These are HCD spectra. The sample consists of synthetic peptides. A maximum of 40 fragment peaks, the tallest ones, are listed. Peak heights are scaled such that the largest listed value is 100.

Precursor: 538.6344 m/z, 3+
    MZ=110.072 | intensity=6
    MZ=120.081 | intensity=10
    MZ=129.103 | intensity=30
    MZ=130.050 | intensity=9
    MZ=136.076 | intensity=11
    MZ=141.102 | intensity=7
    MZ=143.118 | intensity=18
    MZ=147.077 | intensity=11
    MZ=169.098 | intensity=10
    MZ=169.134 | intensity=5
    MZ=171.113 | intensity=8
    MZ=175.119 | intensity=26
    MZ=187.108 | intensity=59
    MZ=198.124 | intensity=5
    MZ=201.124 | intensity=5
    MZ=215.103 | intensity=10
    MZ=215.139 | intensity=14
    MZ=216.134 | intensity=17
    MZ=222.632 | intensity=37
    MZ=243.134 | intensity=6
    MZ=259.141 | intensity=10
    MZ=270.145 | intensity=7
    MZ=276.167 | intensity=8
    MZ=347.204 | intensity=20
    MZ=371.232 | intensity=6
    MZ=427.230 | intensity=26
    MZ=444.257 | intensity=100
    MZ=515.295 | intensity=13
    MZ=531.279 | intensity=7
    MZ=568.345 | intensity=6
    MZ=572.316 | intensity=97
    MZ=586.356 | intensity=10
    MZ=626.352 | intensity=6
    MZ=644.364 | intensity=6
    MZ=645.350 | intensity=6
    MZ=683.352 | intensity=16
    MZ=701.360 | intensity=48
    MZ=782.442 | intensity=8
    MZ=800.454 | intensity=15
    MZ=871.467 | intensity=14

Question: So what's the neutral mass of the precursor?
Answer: 1612.881 Da, from (m/z − 1.00728) × 3.

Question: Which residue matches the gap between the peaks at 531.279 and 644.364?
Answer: The observed gap, 113.085, agrees with the residue mass of leucine or isoleucine (L/I), 113.084.

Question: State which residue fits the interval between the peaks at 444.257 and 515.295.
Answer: Difference 71.038, in line with alanine (A) (residue mass 71.037).

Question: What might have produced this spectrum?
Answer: DVSKTLVGLEGAPATR
Confidence: high, 99%

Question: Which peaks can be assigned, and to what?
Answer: 444.257: y4; 572.316: y6; 187.108: a2; 701.360: y7; 222.632: y4++; 427.230: y4-NH3; 175.119: y1; 347.204: y3; 143.118: GL-CO internal; 216.134: SK internal; 683.352: y7-H2O; 800.454: b8; 871.467: y9; 215.139: TL internal; 515.295: y5; 215.103: b2; 169.098: AP internal; 259.141: y2-NH3; 782.442: b8-H2O; 276.167: y2; 171.113: GL internal; 141.102: AP-CO internal; 270.145: PAT internal; 531.279: b5; 644.364: b6; 626.352: b6-H2O; 243.134: LE internal; 371.232: TLVG internal; 198.124: SK-H2O internal

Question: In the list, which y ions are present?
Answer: y1, y2, y3, y4, y5, y6, y7 and y9.

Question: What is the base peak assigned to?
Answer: The m/z 444.257 peak is y4, meaning the last 4 residues (PATR), charge 1+.

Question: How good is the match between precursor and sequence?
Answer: The expected m/z is 538.6334, making the error +1.8 ppm.